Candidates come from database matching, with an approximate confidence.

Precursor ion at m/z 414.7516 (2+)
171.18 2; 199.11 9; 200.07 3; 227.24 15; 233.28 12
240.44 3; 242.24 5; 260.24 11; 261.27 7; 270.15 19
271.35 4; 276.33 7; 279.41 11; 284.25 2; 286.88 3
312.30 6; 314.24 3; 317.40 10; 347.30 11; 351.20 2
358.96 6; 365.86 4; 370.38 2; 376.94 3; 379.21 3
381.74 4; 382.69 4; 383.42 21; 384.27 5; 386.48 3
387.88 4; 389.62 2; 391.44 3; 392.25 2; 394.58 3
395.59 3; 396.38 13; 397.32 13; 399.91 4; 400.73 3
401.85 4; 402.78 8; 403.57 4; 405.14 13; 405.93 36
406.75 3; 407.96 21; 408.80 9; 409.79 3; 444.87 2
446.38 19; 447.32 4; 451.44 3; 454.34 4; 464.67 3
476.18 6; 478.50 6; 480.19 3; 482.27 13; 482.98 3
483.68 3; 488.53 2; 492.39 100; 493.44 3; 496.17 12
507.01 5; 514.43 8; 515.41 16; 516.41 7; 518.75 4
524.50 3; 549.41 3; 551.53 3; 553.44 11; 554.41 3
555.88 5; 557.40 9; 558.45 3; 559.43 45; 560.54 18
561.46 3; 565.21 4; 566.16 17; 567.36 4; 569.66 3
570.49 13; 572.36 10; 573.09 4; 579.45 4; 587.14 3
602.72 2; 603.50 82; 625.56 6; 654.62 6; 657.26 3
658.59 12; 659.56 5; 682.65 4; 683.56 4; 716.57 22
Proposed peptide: [+42.0106]-AGVLVATR
Est. probability: 99%
Modifications: acetylation on the N-terminus; Calculated monoisotopic mass: 827.4865 Da; Explained intensity: 27%; Bond coverage: 5 of 7; Source protein: Phospholipase A1 (SELMODRAFT_97883, D8RP32); Protein's organism: Selaginella moellendorffii; Precursor neutral mass: 827.489 Da; Stretches of unproven order: A1-G2, T7-R8
Interpreted peaks: b2 (171.18), a3 (242.24), b3 (270.15), y2 (276.33), y3 (347.30), b4 (383.42), b4 iso1 (384.27), precursor-H2O^2 (405.93), y4 (446.38), y4 iso1 (447.32), b5 (482.27), b6 (553.44), b6 iso1 (554.41), y5 (559.43), y5 iso1 (560.54), y6 (658.59), y6 iso1 (659.56)

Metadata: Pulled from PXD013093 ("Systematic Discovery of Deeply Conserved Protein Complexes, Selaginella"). The sample was taken from Selaginella moellendorffii. Experimental condition: run type: fraction series; material: green tissue; extract: native protein extract, size exclusion chromatography; fraction: SEC fraction 26. Digestion: trypsin. Acquisition instrument: Orbitrap Fusion Lumos. Fragment tolerance: 0.5 m/z.